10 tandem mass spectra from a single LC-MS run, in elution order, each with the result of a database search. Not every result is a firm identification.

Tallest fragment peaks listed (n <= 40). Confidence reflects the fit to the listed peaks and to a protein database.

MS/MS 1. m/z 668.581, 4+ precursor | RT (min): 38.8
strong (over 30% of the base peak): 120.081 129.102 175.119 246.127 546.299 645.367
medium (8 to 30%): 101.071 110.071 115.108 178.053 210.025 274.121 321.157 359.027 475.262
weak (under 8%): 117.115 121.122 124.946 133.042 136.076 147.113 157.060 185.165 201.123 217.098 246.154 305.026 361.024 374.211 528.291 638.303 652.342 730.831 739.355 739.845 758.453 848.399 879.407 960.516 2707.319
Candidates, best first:
1. C[+57.0215]IKPNEHQQRGQ[+0.9840]FSSDLVATQAR | 35%
2. C[+57.0215]IKPNEHQQ[+0.9840]RGQFSSDLVATQAR | 30%
3. C[+57.0215]IKPNEHQ[+0.9840]QRGQFSSDLVATQAR | 25%
4. C[+57.0215]IKPN[+0.9840]EHQQRGQFSSDLVATQAR | 10%
Species: Homo sapiens
Fragment matches for the first candidate:
y1 175.12
y2 246.15
y3 374.21
y4 475.26
y5 546.30
y6 645.37
y7 758.45
y9 960.52
b2 274.12
b7 879.41
b12²⁺ 739.36
y5-H2O 528.29
b12-NH3²⁺ 730.83
a1 133.04
a2 246.13
immonium Q 101.07
immonium H 110.07
immonium F 120.08

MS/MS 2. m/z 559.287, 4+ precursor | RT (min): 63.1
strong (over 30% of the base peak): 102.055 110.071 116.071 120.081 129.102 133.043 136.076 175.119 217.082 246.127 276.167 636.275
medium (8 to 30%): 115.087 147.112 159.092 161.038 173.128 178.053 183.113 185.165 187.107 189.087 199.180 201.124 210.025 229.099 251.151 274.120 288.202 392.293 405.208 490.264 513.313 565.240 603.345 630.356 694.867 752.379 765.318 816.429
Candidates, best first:
1. C[+57.0215]ISELKDIRLQLEAC[+57.0215]ETR | 99%
Cleavages seen: 10 of 17
Species: Homo sapiens
Order not shown by the fragments: C1-I2, S3-L5, I8-L12
Fragment matches:
y1 175.12
y2 276.17
y3 405.21
y4 565.24
y5 636.28
y6 765.32
y11²⁺ 694.87
y12²⁺ 752.38
y13²⁺ 816.43
b2 274.12
a1 133.04
a2 246.13
int KDIR 513.31
immonium E 102.06

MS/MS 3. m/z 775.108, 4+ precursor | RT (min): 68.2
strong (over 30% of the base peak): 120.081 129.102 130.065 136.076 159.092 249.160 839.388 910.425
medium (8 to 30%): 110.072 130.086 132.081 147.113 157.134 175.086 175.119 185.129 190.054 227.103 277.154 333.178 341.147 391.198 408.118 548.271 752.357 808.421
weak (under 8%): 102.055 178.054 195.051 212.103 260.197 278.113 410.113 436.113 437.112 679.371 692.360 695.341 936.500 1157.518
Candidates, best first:
1. LYNPENIYLSEHGGGAGNNWASGFSQGEK at M+1 | 80%
2. another sequence or form | 20%
Fragment matches:
y1 147.11
y3 333.18
y5 548.27
y6 695.34
y7 752.36
y8 839.39
y9 910.43
b2 277.15
b3 391.20
y1-H2O 129.10
y1-NH3 130.09
a2 249.16
int NP 212.10
int PE 227.10
int YN 278.11
int NPE 341.15
immonium E 102.06
immonium H 110.07
immonium F 120.08
immonium Y 136.08
immonium W 159.09

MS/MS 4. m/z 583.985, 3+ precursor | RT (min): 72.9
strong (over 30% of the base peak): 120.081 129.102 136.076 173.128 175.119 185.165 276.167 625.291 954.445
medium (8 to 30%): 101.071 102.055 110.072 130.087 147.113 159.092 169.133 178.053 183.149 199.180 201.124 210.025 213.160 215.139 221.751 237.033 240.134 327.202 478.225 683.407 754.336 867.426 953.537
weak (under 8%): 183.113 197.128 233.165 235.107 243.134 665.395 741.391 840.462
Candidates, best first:
1. EKVLNVISLEFSDTR | 99%
Cleavages seen: 8 of 14
Species: Homo sapiens
Order not shown by the fragments: E1-V6, S12-D13
Fragment matches:
y1 175.12
y2 276.17
y4 478.23
y5 625.29
y6 754.34
y7 867.43
y8 954.45
b6 683.41
b2-H2O 240.13
b6-H2O 665.40
a1 102.06
int IS-CO 173.13
int IS-H2O 183.11
int VL-CO 185.17
int IS 201.12
int VL 213.16
int LE-CO 215.14
int FS 235.11
int LE 243.13
int VLN 327.20
immonium F 120.08

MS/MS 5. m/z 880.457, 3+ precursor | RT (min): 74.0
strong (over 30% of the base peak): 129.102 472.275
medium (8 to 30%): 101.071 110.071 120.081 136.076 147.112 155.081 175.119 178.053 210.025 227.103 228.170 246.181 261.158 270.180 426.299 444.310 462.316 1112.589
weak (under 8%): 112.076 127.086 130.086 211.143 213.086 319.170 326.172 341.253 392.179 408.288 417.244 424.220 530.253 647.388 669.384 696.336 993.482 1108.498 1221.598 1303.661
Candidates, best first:
1. VKLFYLDPDAQKLDFSSAEPEVK | 90%
Cleavages seen: 7 of 22
Species: Homo sapiens
Order not shown by the fragments: V1-K2, F4-K12, L13-D14, F15-E19, P20-E21
Fragment matches:
y1 147.11
y2 246.18
y4 472.28
y9 993.48
y11 1221.60
b2 228.17
b3 341.25
y1-H2O 129.10
y1-NH3 130.09
b2-NH3 211.14
int LDP 326.17
int YLD 392.18
int LFY 424.22
immonium Q 101.07
immonium F 120.08
immonium Y 136.08

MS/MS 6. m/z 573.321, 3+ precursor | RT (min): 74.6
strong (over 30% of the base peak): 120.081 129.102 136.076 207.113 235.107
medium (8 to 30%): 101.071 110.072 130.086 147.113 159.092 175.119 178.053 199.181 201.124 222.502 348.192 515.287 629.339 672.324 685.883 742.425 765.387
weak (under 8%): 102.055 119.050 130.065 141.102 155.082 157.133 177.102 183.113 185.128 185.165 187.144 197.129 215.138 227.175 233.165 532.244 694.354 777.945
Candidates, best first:
1. YALLLDIVQPTC[+57.0215]RR | 90%
Cleavages seen: 6 of 13
Species: Homo sapiens
Order not shown by the fragments: L5-D6, I7-R13
Fragment matches:
y1 175.12
y8²⁺ 515.29
y10²⁺ 629.34
y11²⁺ 685.88
y12²⁺ 742.43
y13²⁺ 777.95
b2 235.11
b3 348.19
y5-NH3 672.32
a2 207.11
int AL-CO 157.13
int AL 185.13
int LL-CO 199.18
int LL 227.18
immonium Q 101.07
immonium Y 136.08

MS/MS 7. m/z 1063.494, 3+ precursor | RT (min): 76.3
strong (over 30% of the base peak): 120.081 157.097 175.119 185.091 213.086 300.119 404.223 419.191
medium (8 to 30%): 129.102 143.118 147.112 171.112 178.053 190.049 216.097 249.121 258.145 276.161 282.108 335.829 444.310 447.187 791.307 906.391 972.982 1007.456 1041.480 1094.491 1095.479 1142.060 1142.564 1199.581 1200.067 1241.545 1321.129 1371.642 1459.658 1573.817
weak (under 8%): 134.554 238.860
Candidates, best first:
1. SPDFTNEN[+0.9840]PLETRNIAFFSTNC[+57.0215]VEGTAR | 65%
2. SPDFTNENPLETRN[+0.9840]IAFFSTNC[+57.0215]VEGTAR | 25%
3. another sequence or form | 10%
Species: Homo sapiens
Fragment matches for the first candidate:
y1 175.12
y4 404.22
y9 1007.46
y10 1094.49
y11 1241.55
y13 1459.66
y20²⁺ 1142.06
y21²⁺ 1199.58
y23²⁺ 1321.13
y24²⁺ 1371.64
b2 185.09
b3 300.12
b4 447.19
b7 791.31
b3-H2O 282.11
a2 157.10
a4 419.19
int PD 213.09
int TN 216.10
int FT 249.12
immonium F 120.08
y20²⁺ isotope 1142.56

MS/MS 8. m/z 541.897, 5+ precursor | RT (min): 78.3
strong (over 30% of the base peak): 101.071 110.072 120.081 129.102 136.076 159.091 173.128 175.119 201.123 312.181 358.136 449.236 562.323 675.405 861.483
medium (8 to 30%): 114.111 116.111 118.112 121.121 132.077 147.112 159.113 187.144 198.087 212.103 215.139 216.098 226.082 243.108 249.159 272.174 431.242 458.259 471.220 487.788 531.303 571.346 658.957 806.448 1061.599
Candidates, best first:
1. KLSELSNSQQSVQTLSLWLIHHR at M+1 | 90%
Cleavages seen: 10 of 22
Order not shown by the fragments: K1-E4, S6-L15
Fragment matches:
y1 175.12
y2 312.18
y3 449.24
y4 562.32
y5 675.41
y6 861.48
y6²⁺ 431.24
y7²⁺ 487.79
y8 1061.60
y8²⁺ 531.30
b4 458.26
b5 571.35
int LS-CO 173.13
int TL-CO 187.14
int SQ-H2O 198.09
int LS 201.12
int TL 215.14
int SQ 216.10
immonium Q 101.07
immonium H 110.07
immonium W 159.09

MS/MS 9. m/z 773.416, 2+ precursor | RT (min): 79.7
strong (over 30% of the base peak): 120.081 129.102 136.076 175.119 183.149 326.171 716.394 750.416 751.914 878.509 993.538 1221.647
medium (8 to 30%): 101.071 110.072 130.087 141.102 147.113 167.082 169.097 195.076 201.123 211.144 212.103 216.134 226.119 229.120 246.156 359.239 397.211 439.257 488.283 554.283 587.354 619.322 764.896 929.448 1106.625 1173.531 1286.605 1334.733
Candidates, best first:
1. [+43.0058]-APLDLDKYVEIAR | 99%
Cleavages seen: 12 of 12
Species: Homo sapiens
Order not shown by the fragments: none
Fragment matches:
y1 175.12
y2 246.16
y3 359.24
y4 488.28
y5 587.35
y6 750.42
y7 878.51
y8 993.54
y9 1106.63
y10 1221.65
y11 1334.73
y12²⁺ 716.39
b2 212.10
int PL-CO 183.15
int LD-CO 201.12
int PL 211.14
int LD 229.12
int PLD 326.17
int PLDL 439.26
int PLDLD 554.28
immonium Y 136.08

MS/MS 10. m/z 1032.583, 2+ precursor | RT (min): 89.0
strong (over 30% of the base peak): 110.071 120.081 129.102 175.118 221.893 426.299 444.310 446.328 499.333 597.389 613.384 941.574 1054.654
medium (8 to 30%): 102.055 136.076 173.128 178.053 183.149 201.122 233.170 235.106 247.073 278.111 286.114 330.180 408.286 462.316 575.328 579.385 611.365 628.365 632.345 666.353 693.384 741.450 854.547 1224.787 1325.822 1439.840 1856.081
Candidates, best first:
1. FSLNYNTGLISILEPVKR | 99%
Cleavages seen: 11 of 17
Species: Homo sapiens
Order not shown by the fragments: F1-S2, L3-Y5, G8-L9, P15-K17
Fragment matches:
y1 175.12
y4 499.33
y5 628.37
y6 741.45
y7 854.55
y8 941.57
y9 1054.65
y11 1224.79
y12 1325.82
y13 1439.84
b2 235.11
b3-H2O 330.18
int SL-CO 173.13
int SL 201.12
int NY 278.11
immonium E 102.06
immonium F 120.08
immonium Y 136.08

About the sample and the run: Sample source (organism): Homo sapiens. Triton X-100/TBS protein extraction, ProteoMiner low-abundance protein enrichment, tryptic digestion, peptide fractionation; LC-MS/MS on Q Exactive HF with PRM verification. Sample conditions: material: colon tissue; method: LC-MS/MS, Q Exactive HF. The proteins had been digested by trypsin. Precursor fragmentation: HCD.